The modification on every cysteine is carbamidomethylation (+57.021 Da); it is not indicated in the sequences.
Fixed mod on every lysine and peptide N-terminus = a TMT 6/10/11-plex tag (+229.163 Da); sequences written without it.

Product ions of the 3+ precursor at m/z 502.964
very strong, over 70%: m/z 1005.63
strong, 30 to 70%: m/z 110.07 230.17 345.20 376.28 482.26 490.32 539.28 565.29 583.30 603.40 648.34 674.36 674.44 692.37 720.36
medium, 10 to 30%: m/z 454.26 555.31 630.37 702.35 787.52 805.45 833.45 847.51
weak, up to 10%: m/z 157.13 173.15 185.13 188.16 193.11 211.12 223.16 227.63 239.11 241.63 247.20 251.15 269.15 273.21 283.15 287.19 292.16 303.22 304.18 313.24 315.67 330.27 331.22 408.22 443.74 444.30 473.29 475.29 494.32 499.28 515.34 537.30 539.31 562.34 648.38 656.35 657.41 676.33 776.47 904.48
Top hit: DHTHLALNK - 99%
Modified residues: only the fixed ones; Calculated mass: 1505.8720 Da; Stretches of unproven order: none
Explained peaks: {"immonium H": 110.07, "internal-LA-CO": 157.13, "internal-LA": 185.13, "internal-HT-CO": 211.12, "internal-HL-CO": 223.16, "whole tag": 230.17, "internal-HT": 239.11, "b2++": 241.63, "internal-HL": 251.15, "b3-H2O++": 283.15, "b3++": 292.16, "b1": 345.20, "y1": 376.28, "b5-H2O++": 408.22, "b6-H2O++": 443.74, "a2": 454.26, "y2-NH3": 473.29, "b2": 482.26, "y2": 490.32, "a3": 555.31, "b3-H2O": 565.29, "b3": 583.30, "y3": 603.40, "y4-NH3": 657.41, "y4": 674.44, "a4": 692.37, "b4-H2O": 702.35, "b4": 720.36, "y5": 787.52, "a5": 805.45, "b5": 833.45, "b6": 904.48}

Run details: Digestion was done with trypsin. Instrument of acquisition: Orbitrap Fusion Lumos.